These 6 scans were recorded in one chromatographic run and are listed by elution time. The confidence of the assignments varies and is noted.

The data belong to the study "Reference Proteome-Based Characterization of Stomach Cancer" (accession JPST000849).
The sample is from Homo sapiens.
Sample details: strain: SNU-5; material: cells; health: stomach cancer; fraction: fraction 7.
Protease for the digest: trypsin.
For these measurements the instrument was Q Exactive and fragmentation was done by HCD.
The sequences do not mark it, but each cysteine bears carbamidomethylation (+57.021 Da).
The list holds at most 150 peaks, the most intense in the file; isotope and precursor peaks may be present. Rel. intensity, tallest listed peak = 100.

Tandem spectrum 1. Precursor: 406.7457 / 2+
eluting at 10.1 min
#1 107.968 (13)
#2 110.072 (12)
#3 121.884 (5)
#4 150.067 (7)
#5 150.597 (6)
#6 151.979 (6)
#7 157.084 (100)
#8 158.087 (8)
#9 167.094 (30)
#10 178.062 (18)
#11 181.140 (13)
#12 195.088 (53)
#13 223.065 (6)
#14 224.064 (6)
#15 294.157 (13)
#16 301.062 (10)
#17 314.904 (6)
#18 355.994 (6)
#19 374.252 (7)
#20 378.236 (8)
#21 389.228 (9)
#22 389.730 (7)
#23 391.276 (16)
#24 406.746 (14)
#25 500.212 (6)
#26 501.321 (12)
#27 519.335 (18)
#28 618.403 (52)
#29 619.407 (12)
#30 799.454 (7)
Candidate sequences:
  GHVQPIR[+6.0201] (prob. 99%)
Calculated monoisotopic mass: 811.4760 Da
Share of listed intensity explained: 53%
Cleavages seen: 5 of 6
Stretches of unproven order: P5-I6
Matched peaks: 110.072 (imm(H)); 167.094 (a2); 181.140 (y1); 195.088 (b2); 294.157 (b3); 374.252 (y3-NH3); 378.236 (y6²⁺); 391.276 (y3); 406.746 (parent²⁺); 501.321 (y4-H2O); 519.335 (y4); 618.403 (y5); 619.407 (y5 13C)

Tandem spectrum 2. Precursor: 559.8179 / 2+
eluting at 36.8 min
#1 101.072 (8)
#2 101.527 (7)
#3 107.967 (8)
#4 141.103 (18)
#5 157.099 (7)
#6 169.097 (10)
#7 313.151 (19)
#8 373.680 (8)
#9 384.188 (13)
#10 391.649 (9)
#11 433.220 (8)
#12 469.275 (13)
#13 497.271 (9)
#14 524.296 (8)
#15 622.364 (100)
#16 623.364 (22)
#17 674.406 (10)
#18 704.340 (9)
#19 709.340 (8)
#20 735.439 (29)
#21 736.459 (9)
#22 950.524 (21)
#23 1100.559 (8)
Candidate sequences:
  APSQLPLSGSR[+6.0201] (prob. 80%)
Matched peaks: 101.072 (imm(Q)); 141.103 (a2); 169.097 (b2); 313.151 (internal PSQ); 384.188 (b4); 469.275 (a5); 497.271 (b5); 524.296 (y10²⁺); 622.364 (y6); 623.364 (y6 13C); 735.439 (y7); 950.524 (y9)

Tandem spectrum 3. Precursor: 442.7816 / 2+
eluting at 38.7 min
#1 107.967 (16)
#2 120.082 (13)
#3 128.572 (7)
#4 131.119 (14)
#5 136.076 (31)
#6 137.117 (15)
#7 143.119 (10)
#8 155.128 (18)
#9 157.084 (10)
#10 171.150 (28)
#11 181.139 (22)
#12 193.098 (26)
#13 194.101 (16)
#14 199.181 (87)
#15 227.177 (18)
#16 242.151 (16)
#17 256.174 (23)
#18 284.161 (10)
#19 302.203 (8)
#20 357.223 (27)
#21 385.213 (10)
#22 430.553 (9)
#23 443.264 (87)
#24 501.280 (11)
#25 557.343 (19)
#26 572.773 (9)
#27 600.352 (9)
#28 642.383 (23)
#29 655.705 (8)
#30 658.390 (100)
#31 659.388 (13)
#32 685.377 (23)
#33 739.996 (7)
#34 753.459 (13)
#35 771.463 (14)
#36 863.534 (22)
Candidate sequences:
  LLTSITTK[+8.0142] (prob. 99%)
Calculated monoisotopic mass: 883.5470 Da
Share of listed intensity explained: 44%
Cleavages seen: 6 of 7
Stretches of unproven order: S4-I5
Matched peaks: 137.117 (y1-H2O); 155.128 (y1); 199.181 (a2); 227.177 (b2); 256.174 (y2); 357.223 (y3); 557.343 (y5); 658.390 (y6); 659.388 (y6 13C); 753.459 (y7-H2O); 771.463 (y7)

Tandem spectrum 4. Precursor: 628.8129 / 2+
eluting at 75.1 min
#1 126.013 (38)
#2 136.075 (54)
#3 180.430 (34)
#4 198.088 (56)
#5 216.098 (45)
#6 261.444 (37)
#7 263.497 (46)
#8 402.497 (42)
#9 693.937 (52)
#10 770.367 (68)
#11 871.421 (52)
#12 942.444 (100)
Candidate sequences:
  AGSVATCQAVMR[+6.0201] (prob. 90%)
Calculated monoisotopic mass: 1255.6109 Da
Share of listed intensity explained: 51%
Cleavages seen: 4 of 11
Stretches of unproven order: A1-S3, C7-R12
Matched peaks: 198.088 (b3-H2O); 216.098 (b3); 770.367 (y6); 871.421 (y7); 942.444 (y8)

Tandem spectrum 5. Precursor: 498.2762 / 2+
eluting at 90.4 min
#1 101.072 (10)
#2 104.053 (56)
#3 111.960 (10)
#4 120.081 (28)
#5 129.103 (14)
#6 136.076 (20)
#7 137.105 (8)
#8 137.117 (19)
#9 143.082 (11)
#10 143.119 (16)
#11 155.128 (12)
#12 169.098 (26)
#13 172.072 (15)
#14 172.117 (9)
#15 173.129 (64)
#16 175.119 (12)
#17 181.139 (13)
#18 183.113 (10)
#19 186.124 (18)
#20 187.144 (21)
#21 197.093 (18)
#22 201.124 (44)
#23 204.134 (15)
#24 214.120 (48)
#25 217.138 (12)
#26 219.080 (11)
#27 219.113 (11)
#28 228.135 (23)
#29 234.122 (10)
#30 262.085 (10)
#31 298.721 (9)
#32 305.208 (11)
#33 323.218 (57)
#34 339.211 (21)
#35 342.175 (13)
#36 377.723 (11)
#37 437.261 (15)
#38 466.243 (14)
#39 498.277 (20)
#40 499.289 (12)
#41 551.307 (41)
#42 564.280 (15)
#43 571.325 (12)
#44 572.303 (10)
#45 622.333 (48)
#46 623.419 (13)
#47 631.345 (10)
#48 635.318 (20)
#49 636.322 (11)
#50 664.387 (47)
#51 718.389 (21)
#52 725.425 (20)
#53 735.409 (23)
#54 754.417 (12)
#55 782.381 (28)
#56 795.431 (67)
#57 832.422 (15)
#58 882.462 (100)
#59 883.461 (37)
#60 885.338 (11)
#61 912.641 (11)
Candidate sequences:
  ISMINNPAK[+8.0142] (prob. 99%)
Calculated monoisotopic mass: 994.5361 Da
Share of listed intensity explained: 49%
Cleavages seen: 7 of 8
Stretches of unproven order: P7-A8
Matched peaks: 104.053 (imm(M)); 137.117 (y1-H2O); 155.128 (y1); 169.098 (internal PA); 173.129 (a2); 183.113 (b2-H2O); 201.124 (b2); 219.080 (internal SM); 228.135 (internal IN); 305.208 (y3-H2O); 323.218 (y3); 437.261 (y4); 498.277 (parent²⁺); 551.307 (y5); 664.387 (y6); 795.431 (y7); 882.462 (y8); 883.461 (y8 13C)

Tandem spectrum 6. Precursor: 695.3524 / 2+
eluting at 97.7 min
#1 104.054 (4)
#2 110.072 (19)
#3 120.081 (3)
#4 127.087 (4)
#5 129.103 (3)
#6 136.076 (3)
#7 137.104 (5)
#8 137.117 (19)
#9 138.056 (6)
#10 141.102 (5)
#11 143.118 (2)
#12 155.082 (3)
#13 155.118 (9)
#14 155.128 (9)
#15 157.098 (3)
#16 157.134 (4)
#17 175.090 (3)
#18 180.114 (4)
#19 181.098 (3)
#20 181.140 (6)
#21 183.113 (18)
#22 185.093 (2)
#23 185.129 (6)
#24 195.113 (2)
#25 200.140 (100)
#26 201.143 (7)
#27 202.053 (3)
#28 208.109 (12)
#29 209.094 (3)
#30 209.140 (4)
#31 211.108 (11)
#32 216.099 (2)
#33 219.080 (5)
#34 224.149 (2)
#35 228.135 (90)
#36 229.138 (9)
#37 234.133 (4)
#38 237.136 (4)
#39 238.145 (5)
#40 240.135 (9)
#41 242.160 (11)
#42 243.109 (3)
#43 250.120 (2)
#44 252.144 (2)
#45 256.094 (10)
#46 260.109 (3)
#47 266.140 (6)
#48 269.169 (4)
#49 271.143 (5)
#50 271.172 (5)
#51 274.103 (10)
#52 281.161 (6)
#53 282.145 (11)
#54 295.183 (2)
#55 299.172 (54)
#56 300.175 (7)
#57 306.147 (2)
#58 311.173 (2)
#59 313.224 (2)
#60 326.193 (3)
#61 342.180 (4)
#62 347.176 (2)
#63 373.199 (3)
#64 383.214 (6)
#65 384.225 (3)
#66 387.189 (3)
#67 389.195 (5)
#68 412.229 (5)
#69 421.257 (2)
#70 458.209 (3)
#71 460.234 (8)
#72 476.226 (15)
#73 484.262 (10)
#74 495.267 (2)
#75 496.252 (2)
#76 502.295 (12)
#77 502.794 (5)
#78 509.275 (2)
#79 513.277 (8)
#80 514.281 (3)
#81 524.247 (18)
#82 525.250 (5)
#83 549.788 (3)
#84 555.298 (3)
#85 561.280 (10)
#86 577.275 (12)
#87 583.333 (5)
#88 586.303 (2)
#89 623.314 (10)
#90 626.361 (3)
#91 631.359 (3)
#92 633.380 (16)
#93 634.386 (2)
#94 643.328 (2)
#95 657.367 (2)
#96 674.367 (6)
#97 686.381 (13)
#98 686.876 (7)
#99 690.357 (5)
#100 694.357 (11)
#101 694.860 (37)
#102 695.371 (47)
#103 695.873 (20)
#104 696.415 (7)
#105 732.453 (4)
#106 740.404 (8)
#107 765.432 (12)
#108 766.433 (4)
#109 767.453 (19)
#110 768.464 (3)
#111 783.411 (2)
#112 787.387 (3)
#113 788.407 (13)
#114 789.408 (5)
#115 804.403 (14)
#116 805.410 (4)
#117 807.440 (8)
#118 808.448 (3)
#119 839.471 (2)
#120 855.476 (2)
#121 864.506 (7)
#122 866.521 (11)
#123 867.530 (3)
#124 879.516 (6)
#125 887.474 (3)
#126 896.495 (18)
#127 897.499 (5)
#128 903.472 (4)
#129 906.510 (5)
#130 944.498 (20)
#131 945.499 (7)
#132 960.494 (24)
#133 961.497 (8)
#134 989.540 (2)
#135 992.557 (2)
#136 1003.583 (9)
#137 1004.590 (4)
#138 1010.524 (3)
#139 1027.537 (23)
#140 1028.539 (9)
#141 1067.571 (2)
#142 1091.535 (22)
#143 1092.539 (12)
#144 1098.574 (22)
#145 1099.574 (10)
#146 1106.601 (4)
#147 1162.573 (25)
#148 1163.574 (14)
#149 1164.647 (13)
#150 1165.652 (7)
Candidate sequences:
  NLAMGVNLTSM[+15.9949]SK[+8.0142] (prob. 98%)
Calculated monoisotopic mass: 1388.6883 Da
Share of listed intensity explained: 48%
Cleavages seen: 11 of 12
Stretches of unproven order: N1-L2
Matched peaks: 104.054 (imm(M)); 129.103 (internal GV-CO); 137.117 (y1-H2O); 155.128 (y1); 157.098 (internal GV); 157.134 (internal LA-CO); 185.129 (internal LA); 200.140 (a2); 201.143 (a2 13C); 211.108 (b2-NH3); 224.149 (y2-H2O); 228.135 (b2); 229.138 (b2 13C); 242.160 (y2); 260.109 (internal AMG); 281.161 (b3-H2O); 282.145 (b3-NH3); 299.172 (b3); 300.175 (b3 13C); 384.225 (internal GVNL); 389.195 (y3); 412.229 (y4-CH4SO); 476.226 (y4); 513.277 (y5-CH4SO); 514.281 (y5-CH4SO 13C); 577.275 (y5); 586.303 (b6); 626.361 (y6-CH4SO); 690.357 (y6); 740.404 (y7-CH4SO); 804.403 (y7); 805.410 (y7 13C); 839.471 (y8-CH4SO); 896.495 (y9-CH4SO); 897.499 (y9-CH4SO 13C); 903.472 (y8); 960.494 (y9); 961.497 (y9 13C); 1027.537 (y10-CH4SO); 1028.539 (y10-CH4SO 13C); 1091.535 (y10); 1092.539 (y10 13C); 1098.574 (y11-CH4SO); 1099.574 (y11-CH4SO 13C); 1162.573 (y11); 1163.574 (y11 13C)